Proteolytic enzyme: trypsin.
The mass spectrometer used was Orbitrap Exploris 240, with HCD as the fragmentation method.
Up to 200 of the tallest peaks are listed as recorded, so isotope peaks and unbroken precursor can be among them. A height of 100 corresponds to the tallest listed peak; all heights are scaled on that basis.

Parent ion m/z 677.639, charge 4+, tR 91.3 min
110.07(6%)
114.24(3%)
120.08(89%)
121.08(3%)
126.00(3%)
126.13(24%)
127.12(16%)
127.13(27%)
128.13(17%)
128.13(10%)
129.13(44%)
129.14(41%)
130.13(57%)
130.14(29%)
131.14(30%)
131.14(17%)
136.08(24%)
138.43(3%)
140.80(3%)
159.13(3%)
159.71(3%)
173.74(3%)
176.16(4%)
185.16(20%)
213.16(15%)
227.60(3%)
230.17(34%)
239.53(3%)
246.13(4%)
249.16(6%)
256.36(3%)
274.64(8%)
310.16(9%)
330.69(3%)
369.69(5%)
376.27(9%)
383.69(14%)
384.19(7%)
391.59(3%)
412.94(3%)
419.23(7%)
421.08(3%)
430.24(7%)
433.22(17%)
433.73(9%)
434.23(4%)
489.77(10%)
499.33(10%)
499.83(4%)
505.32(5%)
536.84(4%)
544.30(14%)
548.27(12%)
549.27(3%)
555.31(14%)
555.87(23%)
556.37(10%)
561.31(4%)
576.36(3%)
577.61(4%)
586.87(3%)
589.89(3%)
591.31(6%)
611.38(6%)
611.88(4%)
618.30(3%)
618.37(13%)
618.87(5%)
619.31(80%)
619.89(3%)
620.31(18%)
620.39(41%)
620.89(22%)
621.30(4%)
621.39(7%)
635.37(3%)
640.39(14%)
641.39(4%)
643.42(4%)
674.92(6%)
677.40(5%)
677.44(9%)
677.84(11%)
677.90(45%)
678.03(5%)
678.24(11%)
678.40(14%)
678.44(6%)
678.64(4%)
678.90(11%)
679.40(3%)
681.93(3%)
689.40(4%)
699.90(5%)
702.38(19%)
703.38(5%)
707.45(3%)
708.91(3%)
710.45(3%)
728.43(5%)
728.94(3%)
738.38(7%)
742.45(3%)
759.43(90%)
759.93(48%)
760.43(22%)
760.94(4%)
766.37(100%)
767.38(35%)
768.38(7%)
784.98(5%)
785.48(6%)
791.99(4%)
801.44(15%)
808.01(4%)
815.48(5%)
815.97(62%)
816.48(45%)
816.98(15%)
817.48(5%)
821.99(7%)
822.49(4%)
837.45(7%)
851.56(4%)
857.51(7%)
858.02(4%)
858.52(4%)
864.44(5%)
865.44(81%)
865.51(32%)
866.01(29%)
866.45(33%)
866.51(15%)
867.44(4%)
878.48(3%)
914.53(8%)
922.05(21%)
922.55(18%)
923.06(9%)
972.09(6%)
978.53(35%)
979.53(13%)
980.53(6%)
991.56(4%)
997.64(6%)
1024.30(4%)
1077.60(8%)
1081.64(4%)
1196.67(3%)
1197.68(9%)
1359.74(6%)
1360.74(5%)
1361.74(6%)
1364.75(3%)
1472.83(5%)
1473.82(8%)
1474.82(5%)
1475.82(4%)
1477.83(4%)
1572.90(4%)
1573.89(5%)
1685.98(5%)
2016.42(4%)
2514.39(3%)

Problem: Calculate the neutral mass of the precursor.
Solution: Using (m/z − 1.00728) × 4, the mass is 2706.527 Da.

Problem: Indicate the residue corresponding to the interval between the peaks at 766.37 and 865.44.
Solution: Subtraction gives 99.07, which matches the residue mass of valine (V) (99.07).

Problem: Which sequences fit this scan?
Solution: [TMT6plex]-GM[Oxidation]GGAFVLVLYDEIK[TMT6plex]K[TMT6plex]YT (firm, 99%)

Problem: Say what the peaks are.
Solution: 766.37 b6, 759.43 y8^2, 120.08 immonium F, 865.44 b7, 619.31 b5, 815.97 y9^2, 130.13 reporter ion, 759.93 y8^2 M+1, 816.48 y9^2 M+1, 129.13 reporter ion, 129.14 reporter ion, 620.39 y6^2, 767.38 b6 M+1, 978.53 b8, 230.17 tag ion, 866.45 b7 M+1, 865.51 y10^2, 131.14 reporter ion, 130.14 reporter ion, 866.01 y10^2 M+1, 127.13 reporter ion, 126.13 reporter ion, 136.08 immonium Y, 555.87 y5^2, 620.89 y6^2 M+1, 760.43 y8^2 M+2, 922.05 y11^2, 185.16 int VL-CO, 702.38 b6-CH4SO, 922.55 y11^2 M+1, 620.31 b5 M+1, 128.13 reporter ion, 131.14 reporter ion, 127.12 reporter ion, 816.98 y9^2 M+2, 213.16 int VL, 866.51 y10^2 M+2, 801.44 b7-CH4SO, 555.31 b5-CH4SO, 640.39 y3, 979.53 b8 M+1, 548.27 b4, 128.13 reporter ion, 499.33 y4^2, 556.37 y5^2 M+1, 923.06 y11^2 M+2, 914.53 b8-CH4SO, 1077.60 b9, 738.38 a6, 768.38 b6 M+2, 621.39 y6^2 M+2, 837.45 a7, 980.53 b8 M+2, 611.38 y6-H2O^2, 997.64 y4, 591.31 a5, 703.38 b6-CH4SO M+1, 817.48 y9^2 M+3, 867.44 b7 M+2, 499.83 y4^2 M+1, 641.39 y3 M+1, 611.88 y6-H2O^2 M+1, 760.94 y8^2 M+3, 549.27 b4 M+1, 121.08 immonium F M+1

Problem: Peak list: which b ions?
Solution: b4, b5, b6, b7, b8 and b9.